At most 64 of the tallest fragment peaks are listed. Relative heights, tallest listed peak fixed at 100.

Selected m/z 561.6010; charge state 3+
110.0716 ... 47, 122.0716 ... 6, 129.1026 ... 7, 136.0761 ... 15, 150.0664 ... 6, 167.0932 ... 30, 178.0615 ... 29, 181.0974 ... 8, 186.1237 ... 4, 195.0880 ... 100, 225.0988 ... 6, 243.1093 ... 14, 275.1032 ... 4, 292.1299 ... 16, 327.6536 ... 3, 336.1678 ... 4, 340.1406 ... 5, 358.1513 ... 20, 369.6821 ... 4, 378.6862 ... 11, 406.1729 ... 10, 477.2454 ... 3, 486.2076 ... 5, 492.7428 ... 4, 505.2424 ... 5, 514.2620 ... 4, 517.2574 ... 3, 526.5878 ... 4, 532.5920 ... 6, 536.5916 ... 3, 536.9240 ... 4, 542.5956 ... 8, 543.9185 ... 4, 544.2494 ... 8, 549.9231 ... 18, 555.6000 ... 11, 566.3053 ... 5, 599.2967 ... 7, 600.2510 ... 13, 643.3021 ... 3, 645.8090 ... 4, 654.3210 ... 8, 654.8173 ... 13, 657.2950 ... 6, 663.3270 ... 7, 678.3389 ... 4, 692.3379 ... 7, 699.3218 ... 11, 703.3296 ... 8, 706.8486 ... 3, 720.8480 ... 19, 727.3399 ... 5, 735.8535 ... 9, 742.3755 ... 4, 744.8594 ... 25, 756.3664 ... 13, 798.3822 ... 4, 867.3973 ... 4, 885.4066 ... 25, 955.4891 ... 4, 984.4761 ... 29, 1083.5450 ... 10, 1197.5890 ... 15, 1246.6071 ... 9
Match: GHYQNVVEVREEHS
ID confidence: 99%
Formula: C71H107N23O25 | Monoisotopic mass: 1681.7808 Da | Explained intensity: 74% | Protein match: Semenogelin-1 (SEMG1, P04279) | Taxon: Homo sapiens
Explained peaks:
195.0880	b2
110.0716	Imm-H
167.0932	a2
984.4761	y8
744.8594	y12++
885.4066	y7
358.1513	b3
720.8480	b12++
292.1299	int. YQ
136.0761	Imm-Y
1197.5890	y10
243.1093	y2
600.2510	b5
756.3664	y6
654.8173	y11-NH3++
699.3218	b6
378.6862	y6++
555.6000	precursor-H2O+++
1083.5450	y9
406.1729	int. YQN
735.8535	y12-H2O++
542.5956	y13+++
654.3210	y11-H2O++
663.3270	y11++
599.2967	y10++
657.2950	y5
225.0988	y2-H2O
486.2076	b4
505.2424	b9-NH3++
340.1406	b3-H2O
867.3973	y7-H2O
369.6821	y6-H2O++
492.7428	y8++
514.2620	int. EVRE

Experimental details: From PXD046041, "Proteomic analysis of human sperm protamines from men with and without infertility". Sample from Homo sapiens. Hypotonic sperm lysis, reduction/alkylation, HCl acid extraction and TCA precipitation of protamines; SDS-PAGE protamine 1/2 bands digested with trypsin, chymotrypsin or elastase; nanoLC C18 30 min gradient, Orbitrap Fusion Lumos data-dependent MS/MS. Sample details: material: sperm; extract: acid-extracted protamines, gel bands of protamine 1 and 2. Enzyme used for proteolysis: trypsin. Analysis was carried out on Orbitrap Fusion Lumos.